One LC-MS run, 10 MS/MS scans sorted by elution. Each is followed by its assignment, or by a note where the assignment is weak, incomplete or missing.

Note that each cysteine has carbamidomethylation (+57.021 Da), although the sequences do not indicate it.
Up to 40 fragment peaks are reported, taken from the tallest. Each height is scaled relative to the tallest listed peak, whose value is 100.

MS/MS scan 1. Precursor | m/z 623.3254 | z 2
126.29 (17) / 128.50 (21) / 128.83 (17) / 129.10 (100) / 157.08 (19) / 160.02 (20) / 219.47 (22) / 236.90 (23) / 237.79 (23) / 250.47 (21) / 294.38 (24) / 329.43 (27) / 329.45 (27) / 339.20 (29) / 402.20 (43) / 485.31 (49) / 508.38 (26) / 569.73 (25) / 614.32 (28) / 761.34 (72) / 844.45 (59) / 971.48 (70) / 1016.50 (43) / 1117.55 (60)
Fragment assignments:
129.10	y1-H2O
339.20	PLQ internal
402.20	b4
485.31	y4
614.32	parent-H2O 2+
761.34	b8
844.45	y8
971.48	b10
1016.50	y10
1117.55	y11
Interpretation: KTGN(+0.98)STGNPLQK
Est. probability: 85%
Alternatives: other (prob. 15%)
Elemental formula: C51H88N16O20
Bond coverage: 5 of 11
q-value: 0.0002

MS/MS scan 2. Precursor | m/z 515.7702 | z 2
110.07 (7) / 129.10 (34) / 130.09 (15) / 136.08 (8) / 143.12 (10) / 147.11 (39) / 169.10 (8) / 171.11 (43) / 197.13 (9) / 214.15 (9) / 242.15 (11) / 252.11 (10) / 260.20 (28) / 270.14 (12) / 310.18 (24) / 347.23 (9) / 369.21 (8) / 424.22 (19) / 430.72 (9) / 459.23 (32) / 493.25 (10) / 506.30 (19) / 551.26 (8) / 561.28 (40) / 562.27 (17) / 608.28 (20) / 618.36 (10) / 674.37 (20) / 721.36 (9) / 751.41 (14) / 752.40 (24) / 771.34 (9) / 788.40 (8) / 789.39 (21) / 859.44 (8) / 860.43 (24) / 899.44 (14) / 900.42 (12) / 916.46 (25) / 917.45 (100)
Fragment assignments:
110.07	imm(H)
129.10	y1-H2O
130.09	y1-NH3
136.08	imm(Y)
143.12	a2
147.11	y1
171.11	b2
214.15	a3
242.15	b3
252.11	HN internal
310.18	y2
424.22	y3
430.72	y7 2+
459.23	y8 2+
561.28	y4
674.37	y5
721.36	b7
789.39	y6
860.43	y7
900.42	y8-NH3
917.45	y8
Interpretation: IGAN(+0.98)IHNYK
Est. probability: 99%
Alternatives: none
Elemental formula: C46H71N13O14
Bond coverage: 8 of 8
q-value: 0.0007

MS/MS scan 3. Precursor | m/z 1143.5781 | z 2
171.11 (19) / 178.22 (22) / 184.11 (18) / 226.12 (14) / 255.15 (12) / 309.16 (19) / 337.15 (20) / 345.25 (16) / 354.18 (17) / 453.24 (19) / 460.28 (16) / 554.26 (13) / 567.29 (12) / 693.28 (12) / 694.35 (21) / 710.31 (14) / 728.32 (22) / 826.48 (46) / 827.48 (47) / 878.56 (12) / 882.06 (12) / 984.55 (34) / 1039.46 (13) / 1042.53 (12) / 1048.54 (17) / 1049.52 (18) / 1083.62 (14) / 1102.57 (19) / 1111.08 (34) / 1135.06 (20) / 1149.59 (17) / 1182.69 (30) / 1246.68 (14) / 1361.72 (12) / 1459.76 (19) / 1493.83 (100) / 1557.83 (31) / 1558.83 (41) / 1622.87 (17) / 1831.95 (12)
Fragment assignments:
171.11	b2
345.25	y3
460.28	y4
710.31	b7-H2O
728.32	b7
826.48	y7-H2O
827.48	y7-H2O isotope
984.55	y9-CH4SO
1039.46	b10
1048.54	y9
1049.52	y19-NH3 2+
1083.62	y10-CH4SO
1111.08	parent-CH4SO 2+
1182.69	y11-CH4SO
1246.68	y11
1361.72	y12
1493.83	y14-CH4SO
1557.83	y14
1558.83	y14 isotope
1622.87	y15-CH4SO
Interpretation: VAQGNEEPVDVVGM(+15.99)RLDDVVK via the M+1 peak
Est. probability: 90%
Alternatives: none
Elemental formula: C96H161N27O35S
Bond coverage: 7 of 20
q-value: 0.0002

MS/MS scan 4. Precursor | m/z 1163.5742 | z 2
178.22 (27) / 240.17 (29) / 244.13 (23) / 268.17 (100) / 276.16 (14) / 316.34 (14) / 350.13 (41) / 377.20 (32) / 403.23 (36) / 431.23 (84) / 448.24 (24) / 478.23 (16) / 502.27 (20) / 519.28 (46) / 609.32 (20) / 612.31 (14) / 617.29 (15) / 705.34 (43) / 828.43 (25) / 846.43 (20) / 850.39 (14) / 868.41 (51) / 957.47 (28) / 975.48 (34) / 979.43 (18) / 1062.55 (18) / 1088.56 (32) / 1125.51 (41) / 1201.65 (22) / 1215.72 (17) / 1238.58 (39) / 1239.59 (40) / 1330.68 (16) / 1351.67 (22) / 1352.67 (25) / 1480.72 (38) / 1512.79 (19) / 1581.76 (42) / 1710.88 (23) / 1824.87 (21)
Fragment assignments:
240.17	a3
244.13	DK internal
268.17	b3
276.16	y2
350.13	YAD internal
377.20	y3
403.23	a4
431.23	b4
448.24	y4
478.23	YADK internal
502.27	b5
519.28	y5
617.29	b6
705.34	y7
828.43	b8-H2O
846.43	b8
850.39	y8-H2O
868.41	y8
957.47	b9-H2O
975.48	b9
979.43	y9-NH3
1088.56	b10
1125.51	y10
1201.65	b11
1238.58	y11
1239.59	y11 isotope
1330.68	b12
1351.67	y12
1352.67	y12 isotope
1480.72	y13
1581.76	y14
Interpretation: (+26.02)-AGIYADKTEIIEQYGEAATEK
Est. probability: 85%
Alternatives: other (prob. 15%)
Bond coverage: 16 of 20
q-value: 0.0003

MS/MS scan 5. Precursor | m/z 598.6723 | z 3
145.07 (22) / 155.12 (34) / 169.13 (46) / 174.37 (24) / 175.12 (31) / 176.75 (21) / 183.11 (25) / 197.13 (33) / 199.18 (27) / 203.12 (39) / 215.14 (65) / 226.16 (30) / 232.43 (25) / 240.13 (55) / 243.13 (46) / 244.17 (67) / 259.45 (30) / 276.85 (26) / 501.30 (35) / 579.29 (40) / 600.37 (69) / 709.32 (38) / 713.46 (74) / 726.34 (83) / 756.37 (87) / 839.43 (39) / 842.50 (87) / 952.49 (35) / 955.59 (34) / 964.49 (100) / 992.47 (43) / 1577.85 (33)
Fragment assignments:
215.14	EI-CO internal
226.16	a2
243.13	EI internal
244.17	y2
501.30	y4
579.29	b5-H2O
600.37	y5
709.32	b6-NH3
713.46	y6
726.34	b6
839.43	b7
842.50	y7
955.59	y8
Interpretation: (+26.02)-LNQNTEIIELVEKPK
Est. probability: 90%
Alternatives: none
Bond coverage: 7 of 14
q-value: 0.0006

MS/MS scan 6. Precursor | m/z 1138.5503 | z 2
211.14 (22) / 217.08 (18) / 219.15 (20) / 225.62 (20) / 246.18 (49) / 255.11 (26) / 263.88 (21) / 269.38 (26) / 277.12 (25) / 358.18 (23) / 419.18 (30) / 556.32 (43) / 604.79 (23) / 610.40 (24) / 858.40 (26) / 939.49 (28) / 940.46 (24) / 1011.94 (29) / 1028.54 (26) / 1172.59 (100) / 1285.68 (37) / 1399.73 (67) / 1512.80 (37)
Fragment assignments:
217.08	SE internal
246.18	y2
419.18	b4
556.32	y4
1028.54	y9
1172.59	y11
1285.68	y12
1399.73	y13
1512.80	y14
Interpretation: TTSEN(+0.98)TEINLGSQSSGIYFVK
Est. probability: 90%
Alternatives: none
Elemental formula: C98H154N24O38
Bond coverage: 8 of 20

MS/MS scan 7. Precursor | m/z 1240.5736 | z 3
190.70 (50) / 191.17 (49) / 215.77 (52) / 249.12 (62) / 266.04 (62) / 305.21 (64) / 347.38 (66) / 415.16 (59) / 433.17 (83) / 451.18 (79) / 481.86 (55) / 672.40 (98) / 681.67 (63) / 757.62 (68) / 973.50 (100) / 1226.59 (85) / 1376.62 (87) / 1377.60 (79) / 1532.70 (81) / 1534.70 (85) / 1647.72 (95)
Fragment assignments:
249.12	FT internal
433.17	b4-H2O
451.18	b4
672.40	y6
973.50	y9
1376.62	y12
1532.70	y14
1647.72	y15
Interpretation: SDFTFTPKPNFGDKDPLYN(+0.98)GVECNGEDLSSIPR via the M+2 peak
Est. probability: 45%
Alternatives: SDFTFTPKPNFGDKDPLYNGVECN(+0.98)GEDLSSIPR via the M+2 peak (prob. 10%); other (prob. 45%)

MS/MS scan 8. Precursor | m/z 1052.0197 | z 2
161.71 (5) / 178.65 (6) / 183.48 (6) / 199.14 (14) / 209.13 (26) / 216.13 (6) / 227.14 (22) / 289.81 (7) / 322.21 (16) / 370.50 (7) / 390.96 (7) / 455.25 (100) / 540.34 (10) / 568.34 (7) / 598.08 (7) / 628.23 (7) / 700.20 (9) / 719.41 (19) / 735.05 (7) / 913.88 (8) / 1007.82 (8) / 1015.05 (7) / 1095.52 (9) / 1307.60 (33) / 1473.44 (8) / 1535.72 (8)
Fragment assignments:
199.14	a2
209.13	b2-H2O
227.14	b2
322.21	b3-H2O
455.25	b4
540.34	a5
568.34	b5
719.41	y6
1095.52	y9
1307.60	y11
1535.72	y13
Interpretation: (+26.02)-VTLDIIDPDTDCPVQFTK
Est. probability: 40%
Alternatives: other (prob. 60%)

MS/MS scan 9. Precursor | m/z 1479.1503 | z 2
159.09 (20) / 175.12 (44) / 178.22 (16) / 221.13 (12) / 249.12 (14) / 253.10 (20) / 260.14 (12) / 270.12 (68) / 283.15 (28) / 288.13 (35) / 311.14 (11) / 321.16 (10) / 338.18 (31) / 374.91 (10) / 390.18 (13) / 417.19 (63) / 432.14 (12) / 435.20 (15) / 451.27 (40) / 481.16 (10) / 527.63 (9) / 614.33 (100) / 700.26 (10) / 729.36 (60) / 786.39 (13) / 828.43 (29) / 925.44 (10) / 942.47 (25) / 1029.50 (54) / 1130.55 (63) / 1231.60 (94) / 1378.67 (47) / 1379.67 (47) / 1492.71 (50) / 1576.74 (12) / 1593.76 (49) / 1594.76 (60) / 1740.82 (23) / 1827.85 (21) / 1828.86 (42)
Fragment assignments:
159.09	imm(W)
175.12	y1
221.13	TF-CO internal
249.12	TF internal
260.14	a2
270.12	b2-H2O
283.15	FY-CO internal
288.13	b2
311.14	FY internal
321.16	y2-NH3
338.18	y2
417.19	b3-H2O
432.14	N(+0.98)SDN internal
435.20	b3
451.27	y3
481.16	YN(+0.98)SD internal
614.33	y4
729.36	y5
828.43	y6
925.44	y7-NH3
942.47	y7
1029.50	y8
1130.55	y9
1231.60	y10
1378.67	y11
1379.67	y11 isotope
1492.71	y12
1576.74	y13-NH3
1593.76	y13
1594.76	y13 isotope
1740.82	y14
1827.85	y15
1828.86	y15 isotope
Interpretation: WTFYN(+0.98)SDNTSFTNFTTSNVDYLYR
Est. probability: 45%
Alternatives: WTFYNSDN(+0.98)TSFTNFTTSNVDYLYR (prob. 40%); other (prob. 15%)

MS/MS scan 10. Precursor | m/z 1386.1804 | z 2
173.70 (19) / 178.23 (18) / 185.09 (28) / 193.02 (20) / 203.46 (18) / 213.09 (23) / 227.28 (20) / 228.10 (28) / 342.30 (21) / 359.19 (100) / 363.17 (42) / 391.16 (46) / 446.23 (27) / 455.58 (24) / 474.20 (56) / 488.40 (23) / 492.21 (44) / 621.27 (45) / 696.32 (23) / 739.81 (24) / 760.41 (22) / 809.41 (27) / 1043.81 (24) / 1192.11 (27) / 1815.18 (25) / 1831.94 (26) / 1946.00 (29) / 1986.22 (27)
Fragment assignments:
185.09	SP internal
213.09	PD internal
228.10	b3
359.19	y3
363.17	a4
391.16	b4
446.23	y4
474.20	b5-H2O
492.21	b5
621.27	b6-H2O
696.32	y6
809.41	y7
1831.94	y16
Interpretation: (+26.02)-SGGYTFSTLTGVFTDRFVLSYSPDK
Est. probability: 40%
Alternatives: other (prob. 60%)

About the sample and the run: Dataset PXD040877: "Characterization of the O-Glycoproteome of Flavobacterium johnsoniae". This sample is of Flavobacterium johnsoniae UW101 origin. The sample: strain: UW101; extract: SDS-PAGE gel bands, trypsin digest. The sample was digested using trypsin. The instrument in this experiment was Orbitrap Fusion Lumos.